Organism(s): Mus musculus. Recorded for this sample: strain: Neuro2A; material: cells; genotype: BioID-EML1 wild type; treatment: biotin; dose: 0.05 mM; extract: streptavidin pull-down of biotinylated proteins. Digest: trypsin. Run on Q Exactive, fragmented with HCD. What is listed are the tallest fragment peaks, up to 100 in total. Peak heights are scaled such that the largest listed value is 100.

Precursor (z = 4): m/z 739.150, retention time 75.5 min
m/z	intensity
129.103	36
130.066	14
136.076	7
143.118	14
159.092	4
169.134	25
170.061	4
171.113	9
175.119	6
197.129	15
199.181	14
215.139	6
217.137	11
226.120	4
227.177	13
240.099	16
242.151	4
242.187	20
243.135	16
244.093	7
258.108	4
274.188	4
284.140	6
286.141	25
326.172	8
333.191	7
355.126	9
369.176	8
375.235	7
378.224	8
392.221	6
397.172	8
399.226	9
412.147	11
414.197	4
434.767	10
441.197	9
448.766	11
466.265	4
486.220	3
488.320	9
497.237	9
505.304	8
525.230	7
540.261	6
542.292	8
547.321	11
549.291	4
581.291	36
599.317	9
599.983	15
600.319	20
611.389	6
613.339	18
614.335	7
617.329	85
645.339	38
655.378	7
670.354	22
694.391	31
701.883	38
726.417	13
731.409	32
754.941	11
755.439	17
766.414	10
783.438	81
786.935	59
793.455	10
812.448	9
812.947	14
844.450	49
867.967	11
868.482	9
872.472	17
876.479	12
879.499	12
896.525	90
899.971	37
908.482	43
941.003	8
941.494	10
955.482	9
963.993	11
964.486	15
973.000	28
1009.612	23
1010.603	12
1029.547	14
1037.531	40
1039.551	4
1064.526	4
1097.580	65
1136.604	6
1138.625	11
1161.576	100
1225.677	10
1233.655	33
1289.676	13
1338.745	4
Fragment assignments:
175.119: y1
375.235: y3
488.320: y4
731.409: y7
1064.526: y9
1161.576: y10
581.291: y10++
1289.676: y11
645.339: y11++
701.883: y12++
786.935: y14++
844.450: y15++
908.482: y16++
973.000: y17++
1029.547: y18++
171.113: b2
286.141: b3
542.292: b5
599.317: b6
670.354: b7
783.438: b8
392.221: b8++
896.525: b9
448.766: b9++
1009.612: b10
505.304: b10++
1233.655: b23++
1097.580: y10-CH4SO
549.291: y10-CH4SO++
1225.677: y11-CH4SO
613.339: y11-CH4SO++
754.941: y14-CH4SO++
812.448: y15-CH4SO++
876.479: y16-CH4SO++
899.971: y16-NH3++
941.003: y17-CH4SO++
963.993: y17-H2O++
964.486: y17-NH3++
766.414: b8-NH3
879.499: b9-NH3
143.118: a2
755.439: a8
199.181: int LL-CO
215.139: int LE-CO
227.177: int LL
240.099: int EQ-H2O
242.151: int GAL
242.187: int IK
243.135: int LE
244.093: int QD
258.108: int EQ
284.140: int PW
399.226: int DGII
414.197: int QDGI
486.220: int LEQD
159.092: imm. W
812.947: y15-CH4SO++ isotope
First choice: GIDKQGALLLEQDGIIKPWM[Oxidation]GGEISLR
Confidence: 99%
Modifications: oxidation on M20
Intensity explained: 68%
Backbone bonds with an ion: 19 of 26
Protein match: Bifunctional ligase/repressor BirA (birA, P06709)
Location: 291-317
Organism: Escherichia coli